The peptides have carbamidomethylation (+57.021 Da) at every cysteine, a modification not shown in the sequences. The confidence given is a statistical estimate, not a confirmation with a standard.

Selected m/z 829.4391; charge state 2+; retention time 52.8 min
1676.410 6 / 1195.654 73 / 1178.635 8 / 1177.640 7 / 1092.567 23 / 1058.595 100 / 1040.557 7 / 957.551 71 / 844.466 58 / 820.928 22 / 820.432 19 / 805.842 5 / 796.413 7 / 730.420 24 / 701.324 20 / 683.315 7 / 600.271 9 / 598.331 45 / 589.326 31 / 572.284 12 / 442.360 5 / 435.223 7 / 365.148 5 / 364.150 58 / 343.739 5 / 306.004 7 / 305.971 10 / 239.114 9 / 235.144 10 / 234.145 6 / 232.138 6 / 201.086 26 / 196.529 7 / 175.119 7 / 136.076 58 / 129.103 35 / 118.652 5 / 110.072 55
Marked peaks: 110.07 is immonium H | 136.08 is immonium Y | 175.12 is y1 | 201.09 is b2 | 232.14 is y2 | 239.11 is int HT | 364.15 is b3 | 572.28 is a5 | 589.33 is y12-18(2+) | 598.33 is y12(2+) | 600.27 is b5 | 683.32 is b6-18 | 701.32 is b6 | 730.42 is y8 | 820.43 is parent-18(2+) | 820.93 is parent-17(2+) | 844.47 is y9 | 957.55 is y10 | 1058.60 is y11 | 1177.64 is y12-18 | 1178.64 is y12-17 | 1195.65 is y12
Top hit: AEYVHTLNGSGLAIGR (confident)
Chemical formula: C72H116N22O23 | Calculated mass: 1656.8584 Da | Mass error: +3.2 ppm | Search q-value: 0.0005 | Precursor neutral mass: 1656.864 Da

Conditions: In terms of species, the sample is from Clostridioides difficile 630. Recorded for this sample: strain: 630; material: spores; extract: total spore proteins, urea 8 M. The digesting enzyme was trypsin. Spectra were acquired by HCD fragmentation; the instrument was Q Exactive HF.